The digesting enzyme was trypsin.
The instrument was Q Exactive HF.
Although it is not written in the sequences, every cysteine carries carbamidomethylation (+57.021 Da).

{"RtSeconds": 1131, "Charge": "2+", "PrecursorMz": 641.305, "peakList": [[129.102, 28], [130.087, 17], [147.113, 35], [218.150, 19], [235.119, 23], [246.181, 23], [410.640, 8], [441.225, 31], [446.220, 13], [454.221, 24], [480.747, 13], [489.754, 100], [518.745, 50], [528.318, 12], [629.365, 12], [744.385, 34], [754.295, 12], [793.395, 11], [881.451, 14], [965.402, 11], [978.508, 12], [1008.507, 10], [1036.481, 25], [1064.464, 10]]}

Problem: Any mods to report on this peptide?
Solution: No modifications to list.

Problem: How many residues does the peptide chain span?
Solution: The peptide is 12 residues long.

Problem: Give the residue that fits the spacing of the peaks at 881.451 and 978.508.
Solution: The gap comes to 97.057. The residue that fits is proline (P), residue mass 97.053.

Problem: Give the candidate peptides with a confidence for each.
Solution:
1. TSDPHDTPNVAK 99%

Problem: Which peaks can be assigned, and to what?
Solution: 147.11 = y1 | 218.15 = y2 | 528.32 = y5 | 629.37 = y6 | 744.39 = y7 | 881.45 = y8 | 441.23 = y8^2+ | 978.51 = y9 | 489.75 = y9^2+ | 754.30 = b7 | 965.40 = b9 | 1064.46 = b10 | 129.10 = y1-H2O | 130.09 = y1-NH3 | 480.75 = y9-H2O^2+ | 235.12 = PH internal

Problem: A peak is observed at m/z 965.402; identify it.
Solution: m/z 965.402 is due to b9, that is, the first 9 residues (TSDPHDTPN), charge 1+.

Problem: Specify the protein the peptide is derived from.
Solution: Cell division protein FtsX (BATR1942_15515, A0ABN3ZID1), residues 129 to 140.

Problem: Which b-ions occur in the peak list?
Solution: b7, b9 and b10.

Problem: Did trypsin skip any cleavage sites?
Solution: None.